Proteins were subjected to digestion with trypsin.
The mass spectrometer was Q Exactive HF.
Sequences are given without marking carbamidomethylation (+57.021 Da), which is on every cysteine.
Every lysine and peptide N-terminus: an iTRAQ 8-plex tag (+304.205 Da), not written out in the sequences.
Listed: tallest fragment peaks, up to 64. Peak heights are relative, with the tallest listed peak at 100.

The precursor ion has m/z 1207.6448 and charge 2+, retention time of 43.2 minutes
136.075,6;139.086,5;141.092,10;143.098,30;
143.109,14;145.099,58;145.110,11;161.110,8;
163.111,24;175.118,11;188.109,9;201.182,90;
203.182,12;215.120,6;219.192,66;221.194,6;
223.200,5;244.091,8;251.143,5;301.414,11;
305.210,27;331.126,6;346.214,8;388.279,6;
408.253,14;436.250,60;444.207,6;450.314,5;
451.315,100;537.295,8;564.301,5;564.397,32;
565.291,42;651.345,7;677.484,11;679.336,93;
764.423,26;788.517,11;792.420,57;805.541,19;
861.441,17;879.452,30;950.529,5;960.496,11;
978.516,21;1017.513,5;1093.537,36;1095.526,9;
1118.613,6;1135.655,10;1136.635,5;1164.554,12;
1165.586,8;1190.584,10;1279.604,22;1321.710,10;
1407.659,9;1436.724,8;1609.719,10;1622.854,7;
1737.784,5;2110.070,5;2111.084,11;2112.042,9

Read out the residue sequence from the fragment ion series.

At charge 2+, a precursor m/z of 1207.6448 gives a neutral mass of 2413.275 Da.

y ions: C-terminus first, starting mass water plus a proton (19.018):
y1 451.315: +432.297 = K(+304.21)
y2 564.397: +113.082 = L/I
y3 677.484: +113.087 = L/I
y4 805.541: +128.057 = Q
y? 1135.655: +330.114 = an unread stretch
y? 1321.710: +186.055 = a gap that may be A + D, or E + G (this step gives no order)
y? 1436.724: +115.014 = D
From the final y ion to the whole peptide (MH+): 977.56 = an unread stretch

b series read N-terminus first; origin at a proton (1.007):
b1 436.250: +435.243 = M with the terminal +304.21
b2 565.291: +129.041 = E
b3 679.336: +114.045 = N
b4 792.420: +113.084 = L/I
b5 879.452: +87.032 = S
b6 978.516: +99.064 = V
b7 1093.537: +115.021 = D
b? 1279.604: +186.067 = a gap that may be W, or A + D, or E + G (this step gives no order)
b? 1407.659: +128.055 = Q
b? 1609.719: +202.060 = a gap that may be A + M, or D + S (this step gives no order)
b? 1737.784: +128.065 = Q
From the end of the b ladder to the whole peptide (MH+, less water): 658.49 = an unread stretch

What the steps support is MENLSVD[gap 186.067]Q[gap 202.060]QLLK; they leave the rest open. L = Leu or Ile.

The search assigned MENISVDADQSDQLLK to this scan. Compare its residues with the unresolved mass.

186.067 = AD (calculated 186.064)
202.060 = SD (calculated 202.059)
Its calculated mass is 2413.262 Da, and the precursor gives 2413.275.

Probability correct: 99%
Fragment annotation:
451.315 → y1
564.397 → y2
677.484 → y3
805.541 → y4
1135.655 → y7
1321.710 → y9
1436.724 → y10
1622.854 → y12
436.250 → b1
565.291 → b2
679.336 → b3
792.420 → b4
879.452 → b5
978.516 → b6
1093.537 → b7
1279.604 → b9
1407.659 → b10
1609.719 → b12
1737.784 → b13
788.517 → y4-NH3
1118.613 → y7-NH3
861.441 → b5-H2O
960.496 → b6-H2O
408.253 → a1
537.295 → a2
651.345 → a3
764.423 → a4
244.091 → internal-EN
444.207 → internal-ENIS
305.210 → tag ion